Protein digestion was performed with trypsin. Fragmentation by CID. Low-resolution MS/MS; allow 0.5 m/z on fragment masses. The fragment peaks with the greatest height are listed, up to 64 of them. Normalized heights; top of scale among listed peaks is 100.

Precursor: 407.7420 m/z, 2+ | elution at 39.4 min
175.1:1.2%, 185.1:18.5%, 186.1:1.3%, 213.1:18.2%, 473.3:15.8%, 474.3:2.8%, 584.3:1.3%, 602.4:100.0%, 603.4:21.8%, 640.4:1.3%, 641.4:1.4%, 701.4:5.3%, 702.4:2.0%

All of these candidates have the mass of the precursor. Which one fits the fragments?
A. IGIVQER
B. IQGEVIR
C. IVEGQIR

Answer: C, IVEGQIR.

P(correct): 95%
Peaks accounted for: [(175.1, "y1"), (185.1, "a2"), (213.1, "b2"), (473.3, "y4"), (474.3, "y4 isotope"), (584.3, "y5-H2O"), (602.4, "y5"), (603.4, "y5 isotope"), (640.4, "b6"), (701.4, "y6"), (702.4, "y6 isotope")]